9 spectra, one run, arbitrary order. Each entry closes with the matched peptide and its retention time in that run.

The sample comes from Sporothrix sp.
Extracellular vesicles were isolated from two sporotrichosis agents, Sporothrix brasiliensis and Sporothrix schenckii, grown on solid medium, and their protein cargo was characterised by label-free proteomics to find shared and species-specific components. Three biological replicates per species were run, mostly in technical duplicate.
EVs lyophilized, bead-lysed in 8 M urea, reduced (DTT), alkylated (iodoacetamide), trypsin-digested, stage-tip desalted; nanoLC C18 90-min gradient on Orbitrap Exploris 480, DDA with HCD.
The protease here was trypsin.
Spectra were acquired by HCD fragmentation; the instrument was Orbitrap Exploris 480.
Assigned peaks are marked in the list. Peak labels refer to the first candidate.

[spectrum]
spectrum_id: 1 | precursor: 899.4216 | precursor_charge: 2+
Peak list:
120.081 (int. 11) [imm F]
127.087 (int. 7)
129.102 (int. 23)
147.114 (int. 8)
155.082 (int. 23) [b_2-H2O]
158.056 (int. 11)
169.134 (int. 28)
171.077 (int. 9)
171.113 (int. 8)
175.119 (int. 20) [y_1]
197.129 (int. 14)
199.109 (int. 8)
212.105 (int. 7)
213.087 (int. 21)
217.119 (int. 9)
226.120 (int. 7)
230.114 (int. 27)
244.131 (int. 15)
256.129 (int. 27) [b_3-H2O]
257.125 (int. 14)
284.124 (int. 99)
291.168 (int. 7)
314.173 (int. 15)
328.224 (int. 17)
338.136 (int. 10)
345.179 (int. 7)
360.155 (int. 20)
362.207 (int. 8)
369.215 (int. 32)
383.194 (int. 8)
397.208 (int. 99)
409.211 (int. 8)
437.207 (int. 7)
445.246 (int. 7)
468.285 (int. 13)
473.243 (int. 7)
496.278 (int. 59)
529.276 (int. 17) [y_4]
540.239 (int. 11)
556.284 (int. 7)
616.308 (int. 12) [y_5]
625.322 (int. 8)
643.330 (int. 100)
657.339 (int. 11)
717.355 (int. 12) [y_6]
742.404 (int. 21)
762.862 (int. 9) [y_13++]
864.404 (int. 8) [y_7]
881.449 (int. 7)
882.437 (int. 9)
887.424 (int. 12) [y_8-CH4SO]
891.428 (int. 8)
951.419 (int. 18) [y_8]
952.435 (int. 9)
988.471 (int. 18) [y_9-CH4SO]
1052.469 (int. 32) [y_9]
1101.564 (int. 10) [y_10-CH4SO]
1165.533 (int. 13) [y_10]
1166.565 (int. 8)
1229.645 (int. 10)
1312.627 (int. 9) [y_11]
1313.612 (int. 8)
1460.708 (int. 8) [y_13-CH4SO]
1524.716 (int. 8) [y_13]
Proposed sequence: ATTPDFLTSM[Oxidation]TSPQER
Estimated probability: 99%
Retention time: 56.0 min

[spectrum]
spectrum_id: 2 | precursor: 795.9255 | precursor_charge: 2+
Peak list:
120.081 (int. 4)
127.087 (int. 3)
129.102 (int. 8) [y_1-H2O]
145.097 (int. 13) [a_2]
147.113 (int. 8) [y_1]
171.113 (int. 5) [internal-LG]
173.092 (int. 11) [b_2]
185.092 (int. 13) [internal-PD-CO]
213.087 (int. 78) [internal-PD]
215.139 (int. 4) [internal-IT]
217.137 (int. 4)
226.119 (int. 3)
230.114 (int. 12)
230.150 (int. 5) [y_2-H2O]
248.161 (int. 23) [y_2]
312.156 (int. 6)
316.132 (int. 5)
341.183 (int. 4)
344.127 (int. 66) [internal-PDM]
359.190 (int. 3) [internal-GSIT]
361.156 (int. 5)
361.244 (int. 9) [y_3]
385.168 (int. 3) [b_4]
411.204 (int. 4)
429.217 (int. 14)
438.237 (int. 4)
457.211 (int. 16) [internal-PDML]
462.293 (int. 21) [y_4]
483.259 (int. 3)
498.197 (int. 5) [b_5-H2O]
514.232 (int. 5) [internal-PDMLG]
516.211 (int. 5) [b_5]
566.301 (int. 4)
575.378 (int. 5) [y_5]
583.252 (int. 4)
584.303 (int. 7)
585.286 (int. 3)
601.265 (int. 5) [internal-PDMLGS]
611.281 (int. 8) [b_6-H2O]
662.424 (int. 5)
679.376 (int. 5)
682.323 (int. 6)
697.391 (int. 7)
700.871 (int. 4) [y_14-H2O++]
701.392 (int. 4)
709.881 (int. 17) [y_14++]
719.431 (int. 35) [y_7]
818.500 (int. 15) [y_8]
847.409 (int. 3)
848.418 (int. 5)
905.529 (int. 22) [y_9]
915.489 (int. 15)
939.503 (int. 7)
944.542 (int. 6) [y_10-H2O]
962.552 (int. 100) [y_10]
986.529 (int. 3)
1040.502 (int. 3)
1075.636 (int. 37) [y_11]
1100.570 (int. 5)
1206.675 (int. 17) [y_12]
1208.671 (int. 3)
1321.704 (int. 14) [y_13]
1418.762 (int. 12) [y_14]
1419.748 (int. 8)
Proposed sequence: ATPDMLGSVGSITITK
Estimated probability: 99%
Retention time: 77.7 min

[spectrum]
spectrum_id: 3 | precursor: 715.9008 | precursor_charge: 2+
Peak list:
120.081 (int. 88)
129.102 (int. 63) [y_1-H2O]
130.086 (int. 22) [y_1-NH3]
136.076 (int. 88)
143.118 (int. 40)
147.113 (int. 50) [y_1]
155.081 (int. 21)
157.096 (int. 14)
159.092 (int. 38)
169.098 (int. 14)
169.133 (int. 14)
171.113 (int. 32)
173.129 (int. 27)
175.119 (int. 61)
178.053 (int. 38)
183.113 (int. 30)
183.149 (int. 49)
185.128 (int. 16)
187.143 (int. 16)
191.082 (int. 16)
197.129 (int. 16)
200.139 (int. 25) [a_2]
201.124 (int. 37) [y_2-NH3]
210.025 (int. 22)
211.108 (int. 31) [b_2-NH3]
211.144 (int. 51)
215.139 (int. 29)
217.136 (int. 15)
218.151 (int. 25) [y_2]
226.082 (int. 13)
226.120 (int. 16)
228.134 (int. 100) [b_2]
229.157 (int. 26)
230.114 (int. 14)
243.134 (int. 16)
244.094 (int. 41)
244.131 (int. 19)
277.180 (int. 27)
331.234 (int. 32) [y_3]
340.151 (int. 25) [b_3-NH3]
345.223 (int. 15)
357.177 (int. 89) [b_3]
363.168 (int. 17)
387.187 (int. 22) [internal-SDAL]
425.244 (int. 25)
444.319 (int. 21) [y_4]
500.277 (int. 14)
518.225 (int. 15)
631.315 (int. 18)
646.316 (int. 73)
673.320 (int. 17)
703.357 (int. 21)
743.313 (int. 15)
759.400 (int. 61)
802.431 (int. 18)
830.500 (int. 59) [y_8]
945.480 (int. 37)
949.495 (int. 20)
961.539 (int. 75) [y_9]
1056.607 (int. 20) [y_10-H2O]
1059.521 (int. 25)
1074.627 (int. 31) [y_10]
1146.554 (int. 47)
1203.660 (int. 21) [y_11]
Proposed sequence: LNELMSDALILAK
Estimated probability: 99%
Retention time: 91.8 min

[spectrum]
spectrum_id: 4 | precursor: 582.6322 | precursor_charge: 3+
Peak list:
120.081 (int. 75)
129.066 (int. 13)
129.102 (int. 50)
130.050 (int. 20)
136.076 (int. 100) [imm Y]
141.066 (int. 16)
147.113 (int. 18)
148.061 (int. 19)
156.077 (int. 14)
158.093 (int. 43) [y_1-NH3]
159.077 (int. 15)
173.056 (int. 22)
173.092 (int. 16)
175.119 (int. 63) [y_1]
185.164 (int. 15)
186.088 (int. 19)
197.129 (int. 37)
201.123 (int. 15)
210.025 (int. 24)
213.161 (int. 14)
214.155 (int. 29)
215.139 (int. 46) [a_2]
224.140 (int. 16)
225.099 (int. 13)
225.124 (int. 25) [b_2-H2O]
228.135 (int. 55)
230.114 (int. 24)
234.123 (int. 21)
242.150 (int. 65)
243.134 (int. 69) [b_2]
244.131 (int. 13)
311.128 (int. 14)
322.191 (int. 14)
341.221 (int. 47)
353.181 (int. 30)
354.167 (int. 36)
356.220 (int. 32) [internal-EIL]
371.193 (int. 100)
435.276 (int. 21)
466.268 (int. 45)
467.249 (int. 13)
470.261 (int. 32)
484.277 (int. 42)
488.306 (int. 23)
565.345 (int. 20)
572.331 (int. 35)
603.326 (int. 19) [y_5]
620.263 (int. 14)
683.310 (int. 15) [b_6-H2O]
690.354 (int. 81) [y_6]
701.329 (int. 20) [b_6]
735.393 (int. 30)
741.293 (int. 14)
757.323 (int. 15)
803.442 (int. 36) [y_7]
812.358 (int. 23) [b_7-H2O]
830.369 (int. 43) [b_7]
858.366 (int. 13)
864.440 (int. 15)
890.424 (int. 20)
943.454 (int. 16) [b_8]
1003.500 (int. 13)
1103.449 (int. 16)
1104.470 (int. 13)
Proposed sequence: EISHAYEILSDANKR
Estimated probability: 99%
Retention time: 52.0 min

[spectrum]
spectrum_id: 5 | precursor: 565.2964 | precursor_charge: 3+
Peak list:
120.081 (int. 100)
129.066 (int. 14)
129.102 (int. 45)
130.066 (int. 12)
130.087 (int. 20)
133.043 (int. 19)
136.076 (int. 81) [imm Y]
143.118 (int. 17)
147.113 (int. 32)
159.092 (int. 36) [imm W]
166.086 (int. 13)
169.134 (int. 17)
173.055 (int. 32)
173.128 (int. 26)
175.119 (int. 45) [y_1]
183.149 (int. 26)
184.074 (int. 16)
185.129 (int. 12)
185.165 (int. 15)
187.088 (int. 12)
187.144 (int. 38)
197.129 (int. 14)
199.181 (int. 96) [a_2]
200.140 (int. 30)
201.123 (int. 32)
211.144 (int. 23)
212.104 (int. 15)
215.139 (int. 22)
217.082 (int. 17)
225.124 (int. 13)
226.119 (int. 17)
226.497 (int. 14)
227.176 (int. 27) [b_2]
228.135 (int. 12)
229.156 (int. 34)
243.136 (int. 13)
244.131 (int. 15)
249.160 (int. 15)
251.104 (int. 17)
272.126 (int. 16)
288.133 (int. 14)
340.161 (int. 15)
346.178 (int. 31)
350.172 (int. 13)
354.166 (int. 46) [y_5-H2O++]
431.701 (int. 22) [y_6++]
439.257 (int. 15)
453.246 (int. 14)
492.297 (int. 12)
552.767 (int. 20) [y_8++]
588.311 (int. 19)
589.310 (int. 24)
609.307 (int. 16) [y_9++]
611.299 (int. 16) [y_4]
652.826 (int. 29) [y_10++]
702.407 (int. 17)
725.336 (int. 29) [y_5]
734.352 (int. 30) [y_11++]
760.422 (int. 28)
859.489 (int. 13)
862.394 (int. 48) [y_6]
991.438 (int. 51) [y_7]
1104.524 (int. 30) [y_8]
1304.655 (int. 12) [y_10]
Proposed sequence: ILYSLLEHNYWSR
Estimated probability: 99%
Retention time: 87.3 min

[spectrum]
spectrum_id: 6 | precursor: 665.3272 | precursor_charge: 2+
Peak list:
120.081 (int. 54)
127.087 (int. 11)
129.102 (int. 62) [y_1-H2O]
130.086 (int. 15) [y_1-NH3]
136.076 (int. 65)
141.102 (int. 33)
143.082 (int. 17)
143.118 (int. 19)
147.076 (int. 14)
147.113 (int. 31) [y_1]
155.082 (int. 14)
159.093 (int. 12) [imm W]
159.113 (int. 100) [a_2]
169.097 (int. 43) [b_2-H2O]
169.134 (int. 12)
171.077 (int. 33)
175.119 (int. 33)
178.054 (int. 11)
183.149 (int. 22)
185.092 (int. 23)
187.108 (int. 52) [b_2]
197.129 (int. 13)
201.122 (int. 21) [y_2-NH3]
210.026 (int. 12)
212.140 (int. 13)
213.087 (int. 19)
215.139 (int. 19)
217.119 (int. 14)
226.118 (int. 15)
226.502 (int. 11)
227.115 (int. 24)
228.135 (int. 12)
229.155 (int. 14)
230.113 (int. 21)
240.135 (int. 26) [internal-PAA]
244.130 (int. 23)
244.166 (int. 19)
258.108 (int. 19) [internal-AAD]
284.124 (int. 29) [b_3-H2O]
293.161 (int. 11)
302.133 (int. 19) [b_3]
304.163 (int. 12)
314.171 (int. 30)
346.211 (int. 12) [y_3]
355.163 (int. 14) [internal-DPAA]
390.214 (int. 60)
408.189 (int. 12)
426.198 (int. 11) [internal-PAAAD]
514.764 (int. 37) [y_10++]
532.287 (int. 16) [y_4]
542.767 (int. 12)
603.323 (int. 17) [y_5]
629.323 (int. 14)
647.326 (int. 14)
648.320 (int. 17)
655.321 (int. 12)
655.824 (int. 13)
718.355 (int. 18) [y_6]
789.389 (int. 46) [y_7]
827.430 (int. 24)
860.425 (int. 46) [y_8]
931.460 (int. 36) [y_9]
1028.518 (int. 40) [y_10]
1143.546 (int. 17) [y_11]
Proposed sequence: SVDPAAADAWQAK
Estimated probability: 99%
Retention time: 47.2 min

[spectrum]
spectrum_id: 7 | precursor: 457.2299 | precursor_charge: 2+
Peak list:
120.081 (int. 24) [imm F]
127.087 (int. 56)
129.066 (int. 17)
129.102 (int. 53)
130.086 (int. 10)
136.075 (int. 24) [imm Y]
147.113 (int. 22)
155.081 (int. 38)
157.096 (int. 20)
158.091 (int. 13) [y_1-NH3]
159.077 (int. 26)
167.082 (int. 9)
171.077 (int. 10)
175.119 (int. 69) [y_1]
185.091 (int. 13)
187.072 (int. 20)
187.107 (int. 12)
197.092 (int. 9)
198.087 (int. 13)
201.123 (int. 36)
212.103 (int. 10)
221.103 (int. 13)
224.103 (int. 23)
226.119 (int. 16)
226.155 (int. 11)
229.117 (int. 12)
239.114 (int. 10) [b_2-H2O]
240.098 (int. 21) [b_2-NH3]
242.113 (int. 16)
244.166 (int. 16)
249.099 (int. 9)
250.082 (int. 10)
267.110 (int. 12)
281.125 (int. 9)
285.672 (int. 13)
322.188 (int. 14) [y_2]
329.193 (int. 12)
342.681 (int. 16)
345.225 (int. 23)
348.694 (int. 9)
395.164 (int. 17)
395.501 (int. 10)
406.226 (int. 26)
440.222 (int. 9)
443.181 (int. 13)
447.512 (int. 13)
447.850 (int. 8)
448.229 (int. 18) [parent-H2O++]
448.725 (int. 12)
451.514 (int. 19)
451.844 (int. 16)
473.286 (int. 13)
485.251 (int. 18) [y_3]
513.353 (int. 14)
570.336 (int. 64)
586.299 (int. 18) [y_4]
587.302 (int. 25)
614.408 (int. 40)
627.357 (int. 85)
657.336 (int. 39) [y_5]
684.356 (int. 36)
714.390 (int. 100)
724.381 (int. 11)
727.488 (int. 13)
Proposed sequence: QQATYFR
Estimated probability: 99%
Retention time: 28.5 min

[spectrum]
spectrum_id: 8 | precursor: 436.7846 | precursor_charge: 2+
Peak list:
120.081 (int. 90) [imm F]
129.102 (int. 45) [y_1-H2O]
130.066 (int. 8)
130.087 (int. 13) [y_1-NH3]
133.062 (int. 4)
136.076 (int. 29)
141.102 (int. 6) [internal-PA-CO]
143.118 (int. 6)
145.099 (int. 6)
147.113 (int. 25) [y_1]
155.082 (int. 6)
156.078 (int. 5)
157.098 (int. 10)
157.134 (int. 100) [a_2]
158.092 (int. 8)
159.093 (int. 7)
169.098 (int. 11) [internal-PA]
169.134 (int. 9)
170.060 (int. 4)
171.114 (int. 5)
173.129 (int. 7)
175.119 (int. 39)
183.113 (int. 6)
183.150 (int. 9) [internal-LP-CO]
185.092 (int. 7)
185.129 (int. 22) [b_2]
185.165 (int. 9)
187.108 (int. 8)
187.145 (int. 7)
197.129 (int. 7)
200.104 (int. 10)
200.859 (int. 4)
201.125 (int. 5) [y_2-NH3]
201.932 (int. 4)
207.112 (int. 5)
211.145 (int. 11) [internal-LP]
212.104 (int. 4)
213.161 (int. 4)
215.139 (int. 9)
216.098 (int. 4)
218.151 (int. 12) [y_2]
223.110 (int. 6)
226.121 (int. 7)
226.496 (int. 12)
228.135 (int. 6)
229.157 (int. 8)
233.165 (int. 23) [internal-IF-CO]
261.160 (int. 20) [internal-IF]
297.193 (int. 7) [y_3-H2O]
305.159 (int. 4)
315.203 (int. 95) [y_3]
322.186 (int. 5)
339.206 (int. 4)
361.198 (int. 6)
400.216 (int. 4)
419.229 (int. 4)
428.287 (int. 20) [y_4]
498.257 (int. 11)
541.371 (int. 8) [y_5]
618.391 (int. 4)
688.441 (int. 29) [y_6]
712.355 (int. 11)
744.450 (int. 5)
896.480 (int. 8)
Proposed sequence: AIFLLPAK
Estimated probability: 99%
Retention time: 69.3 min

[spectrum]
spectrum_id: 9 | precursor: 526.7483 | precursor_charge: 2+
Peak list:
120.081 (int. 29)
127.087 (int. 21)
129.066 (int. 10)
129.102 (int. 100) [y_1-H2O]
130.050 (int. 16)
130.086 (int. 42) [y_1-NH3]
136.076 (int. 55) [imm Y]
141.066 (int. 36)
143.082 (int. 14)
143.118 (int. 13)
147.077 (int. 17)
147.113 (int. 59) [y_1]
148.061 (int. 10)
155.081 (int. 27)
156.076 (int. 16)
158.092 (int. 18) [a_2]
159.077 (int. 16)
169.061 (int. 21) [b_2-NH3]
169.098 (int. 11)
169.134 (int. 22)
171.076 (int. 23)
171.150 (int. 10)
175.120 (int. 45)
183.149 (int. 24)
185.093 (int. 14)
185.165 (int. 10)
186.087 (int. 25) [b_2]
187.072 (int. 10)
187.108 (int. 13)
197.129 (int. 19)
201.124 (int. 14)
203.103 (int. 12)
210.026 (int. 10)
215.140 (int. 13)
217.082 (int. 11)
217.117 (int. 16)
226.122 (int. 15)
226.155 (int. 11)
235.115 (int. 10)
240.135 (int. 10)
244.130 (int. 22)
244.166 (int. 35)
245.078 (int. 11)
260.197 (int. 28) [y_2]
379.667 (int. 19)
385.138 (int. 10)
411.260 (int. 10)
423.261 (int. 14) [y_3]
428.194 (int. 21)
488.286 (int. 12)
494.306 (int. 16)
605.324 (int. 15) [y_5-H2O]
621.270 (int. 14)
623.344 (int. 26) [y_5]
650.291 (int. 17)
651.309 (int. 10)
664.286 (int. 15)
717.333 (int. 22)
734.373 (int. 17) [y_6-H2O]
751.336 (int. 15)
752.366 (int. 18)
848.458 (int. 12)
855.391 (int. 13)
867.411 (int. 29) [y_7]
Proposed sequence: ANDEEAYLK
Estimated probability: 99%
Retention time: 31.8 min